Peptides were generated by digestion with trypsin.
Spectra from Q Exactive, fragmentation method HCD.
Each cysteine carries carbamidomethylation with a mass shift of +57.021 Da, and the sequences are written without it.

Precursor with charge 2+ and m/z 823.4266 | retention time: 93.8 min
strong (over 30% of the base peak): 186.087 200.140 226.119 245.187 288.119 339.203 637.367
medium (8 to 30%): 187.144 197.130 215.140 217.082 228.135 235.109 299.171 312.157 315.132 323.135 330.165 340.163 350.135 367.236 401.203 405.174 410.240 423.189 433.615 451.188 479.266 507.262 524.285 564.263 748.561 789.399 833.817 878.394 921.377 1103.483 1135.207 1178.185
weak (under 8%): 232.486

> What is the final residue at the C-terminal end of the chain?
Leucine or isoleucine, i.e. L/I.

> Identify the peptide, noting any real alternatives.
ITDAYAENPQIANLL [0.99]

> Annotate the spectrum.
mz,ion
245.19,y2+
215.14,b2+
330.17,b3+
401.20,b4+
564.26,b5+
878.39,b8+
1103.48,b10+
197.13,b2-H2O+
312.16,b3-H2O+
187.14,a2+
288.12,internal TDA
299.17,internal IAN
315.13,internal AEN
339.20,internal PQI
340.16,internal NPQ
350.14,internal DAY
410.24,internal PQIA
524.29,internal PQIAN
637.37,internal PQIANL